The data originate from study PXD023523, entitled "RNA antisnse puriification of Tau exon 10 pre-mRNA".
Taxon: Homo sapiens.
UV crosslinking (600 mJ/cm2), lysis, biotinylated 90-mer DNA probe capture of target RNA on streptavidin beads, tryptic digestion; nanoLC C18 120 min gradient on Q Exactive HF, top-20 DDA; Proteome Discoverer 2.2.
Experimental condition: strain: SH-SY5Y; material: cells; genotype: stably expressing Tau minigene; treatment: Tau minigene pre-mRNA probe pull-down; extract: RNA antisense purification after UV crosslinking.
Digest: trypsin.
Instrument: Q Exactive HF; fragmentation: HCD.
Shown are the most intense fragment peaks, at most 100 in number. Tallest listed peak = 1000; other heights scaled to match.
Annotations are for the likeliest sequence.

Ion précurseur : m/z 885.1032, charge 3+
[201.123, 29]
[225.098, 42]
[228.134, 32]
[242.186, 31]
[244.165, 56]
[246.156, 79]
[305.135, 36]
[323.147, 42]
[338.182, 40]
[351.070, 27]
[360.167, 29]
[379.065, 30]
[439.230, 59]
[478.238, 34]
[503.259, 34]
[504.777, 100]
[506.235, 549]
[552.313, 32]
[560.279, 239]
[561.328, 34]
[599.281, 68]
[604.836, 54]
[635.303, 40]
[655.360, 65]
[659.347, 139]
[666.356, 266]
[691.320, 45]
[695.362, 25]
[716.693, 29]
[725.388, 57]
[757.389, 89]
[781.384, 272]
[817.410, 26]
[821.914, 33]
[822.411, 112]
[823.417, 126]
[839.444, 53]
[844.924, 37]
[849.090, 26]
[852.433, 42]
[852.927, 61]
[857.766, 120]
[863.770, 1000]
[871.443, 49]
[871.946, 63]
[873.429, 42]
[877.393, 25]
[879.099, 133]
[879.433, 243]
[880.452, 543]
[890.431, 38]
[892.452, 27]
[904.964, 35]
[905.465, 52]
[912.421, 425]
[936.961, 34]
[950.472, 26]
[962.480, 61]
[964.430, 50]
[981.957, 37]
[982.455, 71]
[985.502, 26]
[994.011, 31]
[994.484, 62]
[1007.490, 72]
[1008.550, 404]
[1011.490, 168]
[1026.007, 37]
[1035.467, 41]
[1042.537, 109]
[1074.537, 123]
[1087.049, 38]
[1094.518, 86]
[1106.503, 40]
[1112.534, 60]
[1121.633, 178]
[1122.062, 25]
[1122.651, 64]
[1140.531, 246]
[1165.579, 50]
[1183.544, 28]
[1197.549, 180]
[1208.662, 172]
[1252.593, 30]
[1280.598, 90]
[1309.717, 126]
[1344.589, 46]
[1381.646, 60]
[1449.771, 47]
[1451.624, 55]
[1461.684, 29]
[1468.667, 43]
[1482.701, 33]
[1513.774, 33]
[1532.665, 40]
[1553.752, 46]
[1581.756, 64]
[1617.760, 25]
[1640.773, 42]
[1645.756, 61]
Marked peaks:
y2	338.182
y3	439.230
y4	552.313
y5	666.356
y6	781.384
y7	880.452
y8	1008.550
y8++	504.777
y9	1121.633
y10	1208.662
y10++	604.836
y11	1309.717
y11++	655.360
y13	1513.774
y13++	757.389
y14++	821.914
y15++	871.443
y18++	1026.007
y19++	1074.537
b4	506.235
b8	912.421
b9	1011.490
b10	1140.531
b11	1197.549
b11++	599.281
b12	1344.589
b14	1532.665
b15	1645.756
b17++	936.961
b18++	994.484
y13-CH4SO	1449.771
y13-CH4SO++	725.388
y15-CH4SO++	839.444
y18-CH4SO++	994.011
y19-CH4SO++	1042.537
b12-CH4SO	1280.598
b13-CH4SO	1381.646
b14-CH4SO	1468.667
b15-CH4SO	1581.756
a4	478.238
a10	1112.534
a15	1617.760
parent-CH4SO+++	863.770
parent-H2O+++	879.099
parent-NH3+++	879.433
internal-SL	201.123
internal-NL	228.134
internal-LK	242.186
internal-PPPDVE	635.303
y15++ 13C	871.946
Possible sequences: {"[Acetyl]-SYGRPPPDVEGM[Oxidation]TSLKVDNLTYR": "99%"}
Chemical formula: C115H181N31O39S | Matched intensity: 72% | Backbone bonds with an ion: 16 of 22 | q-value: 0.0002 | Source protein: Serine/arginine-rich splicing factor 2 (SRSF2, Q01130) | Position in protein: 2-24 | Taxon: Homo sapiens | Residues whose order the peaks leave open: S1-R4, P6-D8, Y22-R23